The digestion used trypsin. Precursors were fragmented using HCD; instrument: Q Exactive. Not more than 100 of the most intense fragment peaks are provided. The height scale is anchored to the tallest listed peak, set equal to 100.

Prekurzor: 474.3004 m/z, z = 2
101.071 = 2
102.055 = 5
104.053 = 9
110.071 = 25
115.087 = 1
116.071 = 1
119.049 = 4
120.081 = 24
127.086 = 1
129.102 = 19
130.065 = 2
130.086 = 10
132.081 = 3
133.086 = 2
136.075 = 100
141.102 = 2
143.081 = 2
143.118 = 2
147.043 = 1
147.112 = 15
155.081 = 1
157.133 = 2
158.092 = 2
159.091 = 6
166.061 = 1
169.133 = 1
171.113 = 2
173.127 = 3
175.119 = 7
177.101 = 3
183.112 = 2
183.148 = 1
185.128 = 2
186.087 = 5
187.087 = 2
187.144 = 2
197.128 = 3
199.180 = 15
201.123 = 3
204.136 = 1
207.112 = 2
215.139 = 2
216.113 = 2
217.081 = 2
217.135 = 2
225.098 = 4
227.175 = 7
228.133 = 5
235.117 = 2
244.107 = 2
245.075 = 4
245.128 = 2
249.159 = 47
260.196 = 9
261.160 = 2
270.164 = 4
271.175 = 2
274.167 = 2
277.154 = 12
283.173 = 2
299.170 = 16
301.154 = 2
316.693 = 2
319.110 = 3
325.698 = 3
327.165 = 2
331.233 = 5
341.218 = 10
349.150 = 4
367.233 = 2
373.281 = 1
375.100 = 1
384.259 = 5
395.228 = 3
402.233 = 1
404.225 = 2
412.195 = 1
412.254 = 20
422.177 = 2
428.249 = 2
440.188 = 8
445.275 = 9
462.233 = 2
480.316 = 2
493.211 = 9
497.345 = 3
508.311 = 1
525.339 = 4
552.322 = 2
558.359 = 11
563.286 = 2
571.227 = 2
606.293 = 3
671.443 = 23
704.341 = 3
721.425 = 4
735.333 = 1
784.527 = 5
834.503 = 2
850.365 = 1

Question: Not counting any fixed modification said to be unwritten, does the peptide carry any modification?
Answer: No modification to report.

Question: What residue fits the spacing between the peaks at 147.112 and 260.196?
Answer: The peaks are 113.084 apart, matching leucine or isoleucine (L/I) with residue mass 113.084.

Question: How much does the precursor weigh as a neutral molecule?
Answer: (m/z − 1.00728) × 2 = 946.586 Da.

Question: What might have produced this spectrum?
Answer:
1. ILNSFLLK (very strong, 99%)

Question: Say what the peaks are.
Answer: imm F at 120.081; y1-18 at 129.102; y1-17 at 130.086; y1 at 147.112; a2 at 199.180; b2 at 227.175; y2 at 260.196; b3 at 341.218; y3 at 373.281; b4 at 428.249; y6 at 721.425; y7 at 834.503